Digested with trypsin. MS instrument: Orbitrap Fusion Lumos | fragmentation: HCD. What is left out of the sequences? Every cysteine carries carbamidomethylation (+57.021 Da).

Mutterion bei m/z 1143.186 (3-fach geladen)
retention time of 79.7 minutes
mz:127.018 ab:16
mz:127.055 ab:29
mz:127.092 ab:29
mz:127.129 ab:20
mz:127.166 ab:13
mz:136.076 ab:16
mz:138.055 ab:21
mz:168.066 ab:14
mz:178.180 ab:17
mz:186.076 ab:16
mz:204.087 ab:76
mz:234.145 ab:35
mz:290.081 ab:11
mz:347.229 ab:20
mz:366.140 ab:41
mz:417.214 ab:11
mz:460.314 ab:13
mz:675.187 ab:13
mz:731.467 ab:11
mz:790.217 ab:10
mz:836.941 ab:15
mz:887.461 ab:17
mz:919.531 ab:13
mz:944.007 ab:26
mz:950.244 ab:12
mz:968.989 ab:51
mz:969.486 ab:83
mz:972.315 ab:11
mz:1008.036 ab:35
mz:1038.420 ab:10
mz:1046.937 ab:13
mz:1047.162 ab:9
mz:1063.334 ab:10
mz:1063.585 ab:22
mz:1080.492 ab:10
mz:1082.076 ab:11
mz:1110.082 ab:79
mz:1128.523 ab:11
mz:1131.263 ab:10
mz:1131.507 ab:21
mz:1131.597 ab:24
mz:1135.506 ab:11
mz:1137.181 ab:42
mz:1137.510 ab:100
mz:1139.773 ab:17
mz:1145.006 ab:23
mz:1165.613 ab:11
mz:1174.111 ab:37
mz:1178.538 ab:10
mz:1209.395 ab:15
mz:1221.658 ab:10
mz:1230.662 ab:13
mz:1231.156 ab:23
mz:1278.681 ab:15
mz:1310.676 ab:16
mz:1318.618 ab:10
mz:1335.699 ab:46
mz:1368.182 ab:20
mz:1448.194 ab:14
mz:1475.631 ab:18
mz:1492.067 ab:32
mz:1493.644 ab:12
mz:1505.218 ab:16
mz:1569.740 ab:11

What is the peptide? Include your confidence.
ECENCDCLQGFQLTHSLGGGTGSGMGTLLISK - 0.99

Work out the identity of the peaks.
234.145 -> y2+; 347.229 -> y3+; 460.314 -> y4+; 731.467 -> y7+; 919.531 -> y9+; 1063.585 -> y11+; 1221.658 -> y13+; 1278.681 -> y14+; 1335.699 -> y15+; 836.941 -> y18++; 887.461 -> y19++; 944.007 -> y20++; 1008.036 -> y21++; 1110.082 -> y23++; 1174.111 -> y24++; 1230.662 -> y25++; 1310.676 -> y26++; 1368.182 -> y27++; 1448.194 -> y28++; 1505.218 -> y29++; 1569.740 -> y30++; 290.081 -> b2+; 1209.395 -> b9+; 1046.937 -> b17++; 675.187 -> b5-H2O+; 790.217 -> b6-H2O+; 950.244 -> b7-H2O+; 1063.334 -> b8-H2O+; 1038.420 -> b17-NH3++; 1475.631 -> b28-H2O++; 1137.181 -> precursor-H2O+++; 1137.510 -> precursor-NH3+++; 1231.156 -> y25++ 13C

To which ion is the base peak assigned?
The ion observed at m/z 1137.510 is precursor-NH3+++. It represents the whole peptide after loss of ammonia.

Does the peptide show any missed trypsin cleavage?
Count: 0.

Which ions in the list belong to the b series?
b2, b9 and b17.